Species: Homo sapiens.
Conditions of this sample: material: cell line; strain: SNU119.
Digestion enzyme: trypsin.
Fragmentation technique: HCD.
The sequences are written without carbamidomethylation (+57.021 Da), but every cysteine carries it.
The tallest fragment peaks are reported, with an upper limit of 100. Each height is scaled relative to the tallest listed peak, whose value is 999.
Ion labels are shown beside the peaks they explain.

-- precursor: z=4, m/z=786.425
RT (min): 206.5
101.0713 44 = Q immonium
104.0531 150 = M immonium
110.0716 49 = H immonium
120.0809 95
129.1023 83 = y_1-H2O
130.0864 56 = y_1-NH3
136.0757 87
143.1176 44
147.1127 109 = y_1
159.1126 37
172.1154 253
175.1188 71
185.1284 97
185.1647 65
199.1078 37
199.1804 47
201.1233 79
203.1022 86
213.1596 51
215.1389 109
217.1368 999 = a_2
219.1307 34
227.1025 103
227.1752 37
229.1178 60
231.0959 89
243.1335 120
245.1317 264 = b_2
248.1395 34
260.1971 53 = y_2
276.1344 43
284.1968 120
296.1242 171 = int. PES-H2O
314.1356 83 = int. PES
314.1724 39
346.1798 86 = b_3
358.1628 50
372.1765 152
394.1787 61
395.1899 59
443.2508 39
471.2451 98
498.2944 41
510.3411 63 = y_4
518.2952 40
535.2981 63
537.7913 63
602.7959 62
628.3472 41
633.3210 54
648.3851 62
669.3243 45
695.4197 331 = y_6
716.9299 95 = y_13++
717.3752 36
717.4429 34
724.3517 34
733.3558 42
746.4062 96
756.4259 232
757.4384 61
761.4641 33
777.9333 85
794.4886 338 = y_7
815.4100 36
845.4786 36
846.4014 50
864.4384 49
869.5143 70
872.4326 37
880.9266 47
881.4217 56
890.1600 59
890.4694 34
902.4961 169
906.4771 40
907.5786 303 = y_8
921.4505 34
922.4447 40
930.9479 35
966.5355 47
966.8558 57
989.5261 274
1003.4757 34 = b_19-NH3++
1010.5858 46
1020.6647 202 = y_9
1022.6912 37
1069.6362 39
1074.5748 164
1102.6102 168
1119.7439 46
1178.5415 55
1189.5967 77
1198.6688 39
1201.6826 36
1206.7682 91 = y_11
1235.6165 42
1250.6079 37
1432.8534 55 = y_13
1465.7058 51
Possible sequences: {"MITEGGVSINHQQVTNPESVLIVGQHILK via the M+1 peak": 0.55, "MITEGGVSIN(deam)HQQVTNPESVLIVGQHILK": 0.25, "MITEGGVSINHQQVTN(deam)PESVLIVGQHILK": 0.05}
Species: Homo sapiens